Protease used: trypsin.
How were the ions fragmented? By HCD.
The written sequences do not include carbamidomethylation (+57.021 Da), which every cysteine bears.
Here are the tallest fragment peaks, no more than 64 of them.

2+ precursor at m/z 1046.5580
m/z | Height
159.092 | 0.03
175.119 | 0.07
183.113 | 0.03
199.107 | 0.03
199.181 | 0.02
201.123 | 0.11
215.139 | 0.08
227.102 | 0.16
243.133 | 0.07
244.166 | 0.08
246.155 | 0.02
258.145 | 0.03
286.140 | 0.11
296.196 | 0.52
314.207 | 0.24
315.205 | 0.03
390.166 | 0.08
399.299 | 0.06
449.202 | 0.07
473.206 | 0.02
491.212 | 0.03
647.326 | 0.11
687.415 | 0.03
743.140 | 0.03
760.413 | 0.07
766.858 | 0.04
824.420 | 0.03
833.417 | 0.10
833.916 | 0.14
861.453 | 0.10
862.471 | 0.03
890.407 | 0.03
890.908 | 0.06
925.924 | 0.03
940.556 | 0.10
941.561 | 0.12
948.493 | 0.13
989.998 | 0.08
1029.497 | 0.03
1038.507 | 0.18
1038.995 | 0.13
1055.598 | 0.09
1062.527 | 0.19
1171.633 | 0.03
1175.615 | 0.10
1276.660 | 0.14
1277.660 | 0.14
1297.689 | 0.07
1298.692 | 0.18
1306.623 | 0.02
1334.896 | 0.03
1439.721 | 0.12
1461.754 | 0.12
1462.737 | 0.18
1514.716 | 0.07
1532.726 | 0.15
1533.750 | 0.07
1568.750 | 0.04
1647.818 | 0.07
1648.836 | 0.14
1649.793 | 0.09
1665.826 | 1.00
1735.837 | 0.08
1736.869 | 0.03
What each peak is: 159.09 [immonium W] | 175.12 [y1] | 183.11 [b2-H2O] | 199.11 [internal-PE-CO] | 201.12 [b2] | 215.14 [internal-TL] | 227.10 [internal-PE] | 246.16 [y2] | 296.20 [b3-H2O] | 314.21 [b3] | 390.17 [internal-PEY] | 491.21 [internal-PEYT] | 647.33 [y5] | 760.41 [y6] | 824.42 [y14-H2O++] | 833.42 [y14++] | 833.92 [y14++ isotope] | 861.45 [y7] | 948.49 [y8] | 990.00 [y17++] | 1062.53 [y9] | 1175.62 [y10] | 1276.66 [y11] | 1277.66 [y11 isotope] | 1439.72 [y12] | 1568.75 [y13] | 1647.82 [y14-H2O] | 1665.83 [y14]
Possible peptides:
1) LSIIPEYTLNSTLSWQAR	99%
PTMs: none; Molecular formula: C95H150N24O29; Calculated monoisotopic mass: 2091.1001 Da; Mass error: +0.7 ppm; Explained intensity: 60%; Cleavages seen: 15 of 17; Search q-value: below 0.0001; Source protein: Ferrienterobactin receptor (fepA, P05825); Location: 621-638; Organism: Escherichia coli; Observed mass: 2091.101 Da; Residues whose order the peaks leave open: S14-Q16